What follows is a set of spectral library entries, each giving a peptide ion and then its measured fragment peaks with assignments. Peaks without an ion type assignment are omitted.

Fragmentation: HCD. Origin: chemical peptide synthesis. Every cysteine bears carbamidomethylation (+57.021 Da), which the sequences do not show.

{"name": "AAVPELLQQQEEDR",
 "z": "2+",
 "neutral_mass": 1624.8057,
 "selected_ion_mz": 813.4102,
 "peak_list": [[115.087, 4, "a_2"], [143.082, 15, "b_2"], [175.119, 15, "y_1"], [197.128, 12, "internal VP"], [199.108, 16, "internal PE-CO"], [199.179, 2, "internal LL-CO"], [227.103, 58, "internal PE"], [227.175, 2, "internal LL"], [242.150, 12, "b_3"], [290.146, 10, "y_2"], [326.170, 2, "internal VPE"], [340.186, 51, "internal PEL"], [355.234, 2, "internal LLQ"], [419.188, 9, "y_3"], [439.256, 2, "internal VPEL"], [453.270, 13, "internal PELL"], [457.703, 1, "y_7-H2O++"], [466.709, 2, "y_7++"], [468.246, 2, "b_5"], [548.231, 12, "y_4"], [553.336, 3, "a_6"], [563.319, 2, "b_6-H2O"], [579.790, 3, "y_9++"], [581.329, 10, "b_6"], [658.284, 2, "y_5-H2O"], [659.269, 3, "y_5-NH3"], [676.289, 18, "y_5"], [683.832, 7, "y_11-H2O++"], [684.327, 17, "y_11-NH3++"], [692.839, 100, "y_11++"], [709.386, 4, "internal PELLQQ"], [742.371, 6, "y_12++"], [786.338, 5, "y_6-H2O"], [787.323, 9, "y_6-NH3"], [804.348, 34, "y_6"], [914.398, 6, "y_7-H2O"], [915.383, 14, "y_7-NH3"], [932.407, 58, "y_7"], [1028.462, 2, "y_8-NH3"], [1045.491, 55, "y_8"], [1141.549, 4, "y_9-NH3"], [1158.574, 39, "y_9"], [1270.589, 2, "y_10-NH3"], [1287.617, 17, "y_10"], [1366.671, 2, "y_11-H2O"], [1367.648, 4, "y_11-NH3"], [1384.669, 86, "y_11"]]}
Probability: 0.99

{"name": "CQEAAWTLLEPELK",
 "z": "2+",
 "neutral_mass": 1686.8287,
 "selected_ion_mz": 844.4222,
 "peak_list": [[129.102, 10, "y_1-H2O"], [130.086, 3, "y_1-NH3"], [133.043, 29, "a_1"], [147.113, 8, "y_1"], [159.092, 9, "W immonium"], [199.108, 7, "internal EP-CO"], [215.139, 7, "internal TL"], [227.103, 32, "internal EP"], [227.174, 3, "internal LL"], [242.186, 5, "y_2-H2O"], [243.135, 5, "internal LE"], [258.109, 3, "internal QE"], [260.197, 38, "y_2"], [270.125, 4, "internal WT-H2O"], [271.085, 6, "b_2-H2O"], [272.070, 19, "b_2-NH3"], [288.134, 3, "internal WT"], [289.096, 47, "b_2"], [328.223, 4, "internal TLL"], [329.145, 5, "internal QEA"], [340.187, 22, "internal LEP"], [341.159, 3, "internal AWT-H2O"], [359.170, 5, "internal AWT"], [371.229, 7, "y_3-H2O"], [389.239, 5, "y_3"], [390.143, 3, "a_3"], [400.129, 6, "b_3-H2O"], [401.112, 13, "b_3-NH3"], [418.139, 37, "b_3"], [430.209, 4, "internal AAWT"], [457.265, 3, "internal TLLE"], [468.281, 3, "y_4-H2O"], [471.165, 5, "b_4-H2O"], [472.151, 10, "b_4-NH3"], [486.292, 100, "y_4"], [489.176, 10, "b_4"], [543.188, 3, "b_5-NH3"], [560.209, 4, "b_5"], [597.324, 16, "y_5-H2O"], [615.336, 10, "y_5"], [728.419, 8, "y_6"], [841.502, 6, "y_7"], [942.558, 6, "y_8"], [1128.633, 4, "y_9"]]}
Probability: 0.99